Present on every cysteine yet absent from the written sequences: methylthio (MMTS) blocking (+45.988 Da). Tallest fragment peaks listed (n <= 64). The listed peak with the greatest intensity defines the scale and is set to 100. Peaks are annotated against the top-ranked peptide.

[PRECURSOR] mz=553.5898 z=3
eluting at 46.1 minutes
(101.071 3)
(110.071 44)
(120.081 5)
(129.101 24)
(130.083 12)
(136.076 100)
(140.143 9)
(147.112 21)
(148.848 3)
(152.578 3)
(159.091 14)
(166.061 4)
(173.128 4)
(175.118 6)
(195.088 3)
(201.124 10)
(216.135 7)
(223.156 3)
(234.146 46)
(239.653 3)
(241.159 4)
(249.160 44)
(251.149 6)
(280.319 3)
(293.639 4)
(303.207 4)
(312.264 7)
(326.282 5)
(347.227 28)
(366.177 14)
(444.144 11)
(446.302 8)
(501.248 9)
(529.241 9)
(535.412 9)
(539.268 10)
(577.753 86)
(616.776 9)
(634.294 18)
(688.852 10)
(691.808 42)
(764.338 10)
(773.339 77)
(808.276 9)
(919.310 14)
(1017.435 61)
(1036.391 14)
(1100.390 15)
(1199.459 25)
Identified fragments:
* 110.071 = imm. H
* 129.101 = y1-H2O
* 136.076 = imm. Y
* 147.112 = y1
* 173.128 = internal LS-CO
* 195.088 = internal HG
* 201.124 = internal LS
* 216.135 = y2-H2O
* 223.156 = internal LH-CO
* 234.146 = y2
* 249.160 = a2
* 251.149 = internal LH
* 347.227 = y3
* 366.177 = internal DLH
* 446.302 = y4
* 529.241 = internal YDLH
* 577.753 = y10++
* 634.294 = y11++
* 691.808 = y12++
* 764.338 = y13-H2O++
* 773.339 = y13++
* 1017.435 = y9
Sequences that fit:
#1 LYDLHGDCSYVLSK (high, 99%)
Elemental formula: C73H111N17O23S2
Explained intensity: 75%
Bond coverage: 9 of 13
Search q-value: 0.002
Protein: Mucin-5B (MUC5B, Q9HC84)
Protein positions: 440-453
Neutral mass: 1657.748 Da

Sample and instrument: The analysed material came from Homo sapiens. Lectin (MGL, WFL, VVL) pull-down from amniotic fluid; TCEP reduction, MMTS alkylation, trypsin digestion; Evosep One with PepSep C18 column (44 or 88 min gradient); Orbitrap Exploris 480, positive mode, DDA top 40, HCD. Sample details: material: amniotic fluid. Protease: trypsin. Instrument | Orbitrap Exploris 480.